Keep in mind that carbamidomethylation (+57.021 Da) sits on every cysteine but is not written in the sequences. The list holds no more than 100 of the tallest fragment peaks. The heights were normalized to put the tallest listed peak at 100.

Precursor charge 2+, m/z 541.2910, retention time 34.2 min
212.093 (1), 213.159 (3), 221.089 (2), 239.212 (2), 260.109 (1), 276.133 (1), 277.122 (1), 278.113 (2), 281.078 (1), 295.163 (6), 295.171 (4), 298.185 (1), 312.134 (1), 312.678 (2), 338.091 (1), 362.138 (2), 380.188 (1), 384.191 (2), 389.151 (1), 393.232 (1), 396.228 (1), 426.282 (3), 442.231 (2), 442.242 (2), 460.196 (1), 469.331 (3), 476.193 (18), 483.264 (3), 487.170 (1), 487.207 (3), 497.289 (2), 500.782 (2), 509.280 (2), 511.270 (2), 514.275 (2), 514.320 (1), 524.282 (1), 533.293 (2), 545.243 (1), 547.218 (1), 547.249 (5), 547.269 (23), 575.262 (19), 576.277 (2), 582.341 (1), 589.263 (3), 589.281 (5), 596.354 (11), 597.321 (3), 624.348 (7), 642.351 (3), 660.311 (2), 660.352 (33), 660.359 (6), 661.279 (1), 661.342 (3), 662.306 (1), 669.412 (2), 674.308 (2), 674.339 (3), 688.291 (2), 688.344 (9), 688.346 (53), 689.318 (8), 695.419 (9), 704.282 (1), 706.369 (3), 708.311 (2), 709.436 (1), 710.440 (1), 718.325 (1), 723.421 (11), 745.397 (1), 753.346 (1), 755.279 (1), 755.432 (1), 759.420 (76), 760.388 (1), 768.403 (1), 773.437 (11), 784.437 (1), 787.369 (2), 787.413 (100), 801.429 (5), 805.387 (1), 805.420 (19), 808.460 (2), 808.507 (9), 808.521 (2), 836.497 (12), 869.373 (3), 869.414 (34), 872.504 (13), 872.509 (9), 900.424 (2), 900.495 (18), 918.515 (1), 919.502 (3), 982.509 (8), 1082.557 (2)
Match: VIGRDM[+15.9949]VIY
Reliability: 99%
Mods: oxidation on M6 | Formula: C48H80N12O14S | Mass error: +3.4 ppm | Intensity explained: 54% | Bond coverage: 6 of 8 | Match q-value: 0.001 | Precursor neutral mass: 1080.567 Da | Order not shown by the fragments: G3-R4, D5-M6
Fragment ions:
| m/z | ion |
|---|---|
| 295.163 | y2 |
| 869.414 | y7 |
| 982.509 | y8 |
| 213.159 | b2 |
| 426.282 | b4 |
| 688.344 | b6 |
| 787.413 | b7 |
| 900.495 | b8 |
| 805.420 | y7-64 |
| 524.282 | b5-17 |
| 624.348 | b6-64 |
| 836.497 | b8-64 |
| 442.242 | b8-17(2+) |
| 660.352 | a6 |
| 759.420 | a7 |
| 872.504 | a8 |
| 362.138 | int DM[+15.9949]V |
| 476.193 | int GRDM[+15.9949] |

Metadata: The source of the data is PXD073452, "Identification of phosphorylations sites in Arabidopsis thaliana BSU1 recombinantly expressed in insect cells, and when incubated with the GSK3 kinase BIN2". Species sampled: Arabidopsis thaliana. Proteolytic enzyme: chymotrypsin.